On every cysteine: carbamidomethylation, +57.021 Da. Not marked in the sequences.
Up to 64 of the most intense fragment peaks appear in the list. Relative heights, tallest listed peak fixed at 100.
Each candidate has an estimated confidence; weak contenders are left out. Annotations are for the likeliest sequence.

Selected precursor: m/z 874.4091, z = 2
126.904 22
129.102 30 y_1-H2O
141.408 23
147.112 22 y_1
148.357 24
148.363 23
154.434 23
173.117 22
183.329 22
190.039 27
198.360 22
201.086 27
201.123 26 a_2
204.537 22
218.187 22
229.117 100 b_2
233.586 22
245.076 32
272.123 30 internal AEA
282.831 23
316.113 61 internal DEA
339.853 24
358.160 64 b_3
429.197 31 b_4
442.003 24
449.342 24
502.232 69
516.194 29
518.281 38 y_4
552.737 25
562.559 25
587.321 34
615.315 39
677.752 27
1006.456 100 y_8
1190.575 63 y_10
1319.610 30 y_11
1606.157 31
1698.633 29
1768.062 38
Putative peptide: IDEAEALTEEELEEK
Certainty: 99%
Next best: none
Mods: none | Monoisotopic mass: 1746.8047 Da | Matched intensity: 43% | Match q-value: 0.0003 | Organism: Sparus aurata | Precursor neutral mass: 1746.804 Da

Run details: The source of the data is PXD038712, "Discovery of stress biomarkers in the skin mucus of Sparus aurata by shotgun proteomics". The sample was taken from Sparus aurata. Recorded for this sample: material: skin mucus; treatment: hypoxia. The peptides result from digestion with trypsin. Tandem mass spectra were obtained on Q Exactive.